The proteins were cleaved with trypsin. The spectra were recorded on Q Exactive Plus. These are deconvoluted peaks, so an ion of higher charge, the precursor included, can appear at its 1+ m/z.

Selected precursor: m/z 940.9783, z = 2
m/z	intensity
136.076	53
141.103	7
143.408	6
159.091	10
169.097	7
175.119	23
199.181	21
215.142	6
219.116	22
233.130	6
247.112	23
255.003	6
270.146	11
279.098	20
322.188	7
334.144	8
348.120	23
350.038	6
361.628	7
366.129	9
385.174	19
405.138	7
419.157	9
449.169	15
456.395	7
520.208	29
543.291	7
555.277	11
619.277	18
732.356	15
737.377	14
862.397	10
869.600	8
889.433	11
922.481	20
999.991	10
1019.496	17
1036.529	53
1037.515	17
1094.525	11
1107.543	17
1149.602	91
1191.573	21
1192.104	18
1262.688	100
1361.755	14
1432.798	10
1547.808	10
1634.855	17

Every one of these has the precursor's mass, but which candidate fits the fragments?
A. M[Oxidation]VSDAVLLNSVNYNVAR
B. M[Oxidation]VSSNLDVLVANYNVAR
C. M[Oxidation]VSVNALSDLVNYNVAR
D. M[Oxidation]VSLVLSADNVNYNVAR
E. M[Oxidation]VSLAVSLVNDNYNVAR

A fits best. In terms of matched b and y ions, the counts are 15 for A, 6 for B, 5 for C, 5 for D and 5 for E.

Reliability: 99%
Peak labels:
y1	175.119
y8	922.481
y9	1036.529
y10	1149.602
y11	1262.688
y12	1361.755
y13	1432.798
y14	1547.808
y15	1634.855
b2	247.112
b3	334.144
b4	449.169
b5	520.208
b6	619.277
b7	732.356
y9-NH3	1019.496
b3-CH4SO	270.146
b4-CH4SO	385.174
b6-CH4SO	555.277
a2	219.116
imm(Y)	136.076